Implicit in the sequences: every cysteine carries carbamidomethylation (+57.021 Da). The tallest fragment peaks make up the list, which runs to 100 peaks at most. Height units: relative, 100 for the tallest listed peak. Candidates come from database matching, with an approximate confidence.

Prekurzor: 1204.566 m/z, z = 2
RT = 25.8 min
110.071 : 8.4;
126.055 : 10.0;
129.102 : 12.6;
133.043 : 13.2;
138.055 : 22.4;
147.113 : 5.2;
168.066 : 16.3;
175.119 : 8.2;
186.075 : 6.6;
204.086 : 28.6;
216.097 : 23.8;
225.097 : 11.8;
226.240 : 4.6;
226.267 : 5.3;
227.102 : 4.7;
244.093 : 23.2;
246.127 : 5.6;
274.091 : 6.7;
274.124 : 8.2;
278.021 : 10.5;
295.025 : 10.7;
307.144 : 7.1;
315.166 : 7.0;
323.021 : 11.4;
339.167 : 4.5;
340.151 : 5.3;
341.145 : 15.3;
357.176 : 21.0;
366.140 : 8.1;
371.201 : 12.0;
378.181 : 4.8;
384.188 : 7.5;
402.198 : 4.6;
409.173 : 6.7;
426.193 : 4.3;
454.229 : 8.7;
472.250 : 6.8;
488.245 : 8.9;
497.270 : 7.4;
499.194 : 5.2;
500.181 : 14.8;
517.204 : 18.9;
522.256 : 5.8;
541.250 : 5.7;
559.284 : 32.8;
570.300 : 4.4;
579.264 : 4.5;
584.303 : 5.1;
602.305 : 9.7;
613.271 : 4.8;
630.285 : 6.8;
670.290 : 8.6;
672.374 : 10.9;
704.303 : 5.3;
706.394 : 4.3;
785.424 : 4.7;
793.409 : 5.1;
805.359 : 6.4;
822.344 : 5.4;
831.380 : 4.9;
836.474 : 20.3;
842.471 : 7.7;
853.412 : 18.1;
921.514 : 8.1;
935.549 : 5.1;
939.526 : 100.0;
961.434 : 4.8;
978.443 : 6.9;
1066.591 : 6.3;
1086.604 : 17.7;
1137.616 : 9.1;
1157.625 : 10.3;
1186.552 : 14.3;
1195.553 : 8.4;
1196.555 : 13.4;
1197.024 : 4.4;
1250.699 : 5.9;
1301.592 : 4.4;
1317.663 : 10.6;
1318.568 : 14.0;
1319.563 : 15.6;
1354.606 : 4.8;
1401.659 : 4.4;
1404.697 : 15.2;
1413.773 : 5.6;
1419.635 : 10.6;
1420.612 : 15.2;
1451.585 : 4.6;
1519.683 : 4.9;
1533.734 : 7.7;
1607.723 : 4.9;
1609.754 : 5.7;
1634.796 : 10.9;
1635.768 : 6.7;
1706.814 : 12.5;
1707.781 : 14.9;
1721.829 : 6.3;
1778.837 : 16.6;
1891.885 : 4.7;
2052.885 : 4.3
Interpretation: QDICLGSTESCAFPGLISTHSK (0.99)
Mods: only the fixed ones
Elemental formula: C101H162N28O36S2
Calculated mass: 2407.1148 Da
Intensity explained: 47%
Cleavages seen: 18 of 21
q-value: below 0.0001
Measured neutral mass: 2407.117 Da
Fragment matches: y(1) at 147.113; y(3) at 371.201; y(4) at 472.250; y(5) at 559.284; y(6) at 672.374; y(8) at 842.471; y(9) at 939.526; y(10) at 1086.604; y(11) at 1157.625; y(12) at 1317.663; y(13) at 1404.697; y(14) at 1533.734; y(15) at 1634.796; y(16) at 1721.829; y(17) at 1778.837; b(2) at 244.093; b(3) at 357.176; b(4) at 517.204; b(5) at 630.285; y(1)-H2O at 129.102; y(9)-H2O at 921.514; b(3)-H2O at 339.167; b(3)-NH3 at 340.151; b(4)-H2O at 499.194; b(4)-NH3 at 500.181; b(5)-NH3 at 613.271; b(6)-NH3 at 670.290; b(13)-H2O at 1451.585; a(2) at 216.097; p-H2O++ at 1195.553; internal HS at 225.097; internal IC-CO at 246.127; internal IC at 274.124; imm(H) at 110.071; imm(C(cam)) at 133.043

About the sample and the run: The proteins had been digested by trypsin. MS instrument: Orbitrap Exploris 480.